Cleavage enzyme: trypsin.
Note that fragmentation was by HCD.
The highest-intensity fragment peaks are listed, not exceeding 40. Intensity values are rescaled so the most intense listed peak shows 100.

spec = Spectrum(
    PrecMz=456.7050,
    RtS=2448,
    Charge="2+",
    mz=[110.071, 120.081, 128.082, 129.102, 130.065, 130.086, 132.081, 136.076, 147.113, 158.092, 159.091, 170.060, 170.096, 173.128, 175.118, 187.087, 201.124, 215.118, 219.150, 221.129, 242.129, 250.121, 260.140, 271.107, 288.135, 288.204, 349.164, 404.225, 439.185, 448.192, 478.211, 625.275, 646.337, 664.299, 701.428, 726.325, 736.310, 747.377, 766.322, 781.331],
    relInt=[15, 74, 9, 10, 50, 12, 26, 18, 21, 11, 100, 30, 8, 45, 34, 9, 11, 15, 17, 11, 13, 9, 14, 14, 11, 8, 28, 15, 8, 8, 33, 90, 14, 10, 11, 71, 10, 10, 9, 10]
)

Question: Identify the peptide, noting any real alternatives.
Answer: WTFEACR - almost certain

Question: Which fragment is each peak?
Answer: 159.091 -> immonium W, 625.275 -> y(5), 120.081 -> immonium F, 726.325 -> y(6), 175.118 -> y(1), 478.211 -> y(4), 349.164 -> y(3), 260.140 -> a(2), 158.092 -> y(1)-17, 288.135 -> b(2), 448.192 -> precursor-17^2

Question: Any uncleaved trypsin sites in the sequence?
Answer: None.

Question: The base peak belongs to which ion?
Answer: Identity of m/z 159.091: immonium W - the immonium ion of tryptophan.

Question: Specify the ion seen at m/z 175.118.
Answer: m/z 175.118 represents y(1), namely the last residue (R), charge 1+.